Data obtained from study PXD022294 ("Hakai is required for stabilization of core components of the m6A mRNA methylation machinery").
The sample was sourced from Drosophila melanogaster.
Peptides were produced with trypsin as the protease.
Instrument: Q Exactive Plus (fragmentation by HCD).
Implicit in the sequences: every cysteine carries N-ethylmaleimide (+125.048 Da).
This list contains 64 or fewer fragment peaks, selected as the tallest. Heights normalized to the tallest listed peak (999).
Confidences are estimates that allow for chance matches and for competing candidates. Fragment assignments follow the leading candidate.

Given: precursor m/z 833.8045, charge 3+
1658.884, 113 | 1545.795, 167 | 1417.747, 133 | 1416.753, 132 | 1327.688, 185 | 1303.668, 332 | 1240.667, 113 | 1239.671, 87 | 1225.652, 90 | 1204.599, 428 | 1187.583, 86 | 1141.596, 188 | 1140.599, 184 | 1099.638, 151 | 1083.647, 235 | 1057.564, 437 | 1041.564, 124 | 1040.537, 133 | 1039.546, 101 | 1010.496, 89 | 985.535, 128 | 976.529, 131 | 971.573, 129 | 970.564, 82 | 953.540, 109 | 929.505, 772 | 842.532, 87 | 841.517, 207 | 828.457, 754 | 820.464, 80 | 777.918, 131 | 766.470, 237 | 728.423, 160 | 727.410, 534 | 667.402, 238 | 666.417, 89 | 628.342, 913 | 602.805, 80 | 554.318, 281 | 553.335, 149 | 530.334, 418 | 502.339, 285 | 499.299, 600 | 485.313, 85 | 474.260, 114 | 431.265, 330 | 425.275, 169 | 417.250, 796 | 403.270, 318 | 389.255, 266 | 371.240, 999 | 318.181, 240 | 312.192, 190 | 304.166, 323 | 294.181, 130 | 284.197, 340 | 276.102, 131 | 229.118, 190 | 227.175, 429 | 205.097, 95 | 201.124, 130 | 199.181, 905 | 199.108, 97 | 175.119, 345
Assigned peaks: y(1)+ +R = 175.12; y(3)+ +PV = 371.24; y(4)+ +Q = 499.30; y(5)+ +E = 628.34; y(6)+ +V = 727.41; y(7)+ +T = 828.46; y(8)+ +T = 929.51; y(9)+ +Q = 1057.56; y(10)+ +M[Oxidation] = 1204.60; y(10)++ = 602.81; y(11)+ +V = 1303.67; y(12)+ +I = 1416.75; y(13)+ +Q[Deamidated] = 1545.80; y(14)+ +L = 1658.88; y(17)++ +PTI = 985.54; b(2)+ +II = 227.18; b(3)+ +G = 284.20; b(4)+ +F = 431.27; b(5)+ +V = 530.33; b(8)+ +PTI = 841.52; b(10)+ +LQ[Deamidated] = 1083.65; y(9)-H2O+ = 1039.55; y(9)-NH3+ = 1040.54; y(10)-CH4SO+ = 1140.60; y(10)-NH3+ = 1187.58; y(11)-CH4SO+ = 1239.67; y(17)-CH4SO++ = 953.54; y(17)-H2O++ = 976.53; a(2)+ = 199.18; a(4)+ = 403.27; a(5)+ = 502.34; int PT = 199.11; int TV = 201.12; int GF = 205.10; int VE = 229.12; int M[Oxidation]Q = 276.10; int PTI-H2O = 294.18; int GFV = 304.17; int PTI = 312.19; int IGF = 318.18; int IGFV = 417.25; int PTIL = 425.28; int PTILQ[Deamidated] = 554.32; int PTILQ[Deamidated]I = 667.40; y(10)-CH4SO+ isotope = 1141.60; y(11)-CH4SO+ isotope = 1240.67; y(12)+ isotope = 1417.75
Peptide matches:
#1 IIGFVPTILQ[Deamidated]IVM[Oxidation]QTTVEQPVR [secure]
Modifications: deamidation on Q10 and oxidation on M13 | Error: +3.9 ppm | Share of listed intensity explained: 87% | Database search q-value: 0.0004 | Source protein: GH01576p (msk, Q86NK4) | Position in protein: 34-55